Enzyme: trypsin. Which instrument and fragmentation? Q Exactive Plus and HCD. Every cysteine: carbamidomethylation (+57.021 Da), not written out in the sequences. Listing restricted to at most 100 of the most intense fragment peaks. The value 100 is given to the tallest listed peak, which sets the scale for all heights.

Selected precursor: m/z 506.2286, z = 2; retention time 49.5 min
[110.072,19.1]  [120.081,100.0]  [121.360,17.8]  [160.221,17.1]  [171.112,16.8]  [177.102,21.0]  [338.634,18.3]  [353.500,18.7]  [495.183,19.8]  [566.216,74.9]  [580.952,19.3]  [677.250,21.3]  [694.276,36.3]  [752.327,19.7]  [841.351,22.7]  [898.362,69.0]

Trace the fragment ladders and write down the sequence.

For the precursor at m/z 506.2286 in charge state 2+, the neutral mass is 1010.443 Da.

y series read C-terminus first; origin at water plus a proton (19.018):
y ion 495.183: +476.165 = residues not identified by this step
y ion 566.216: +71.033 = A
y ion 694.276: +128.060 = Q
y ion 841.351: +147.075 = F
y ion 898.362: +57.011 = G
Gap between the last y ion and the whole peptide (MH+): 113.09 = L/I

That gives LGFQA<gap 476.165>; these steps do not settle the rest. Any L could be I.

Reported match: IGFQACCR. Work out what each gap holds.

476.165 Da is C[Carbamidomethyl]C[Carbamidomethyl]R, whose residues add up to 476.162.
The peptide's calculated mass is 1010.443 Da.

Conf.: very strong
Identified fragments: 120.081 (immonium F), 566.216 (y4), 898.362 (y7), 694.276 (y5), 841.351 (y6), 677.250 (y5-NH3), 495.183 (y3), 171.112 (b2)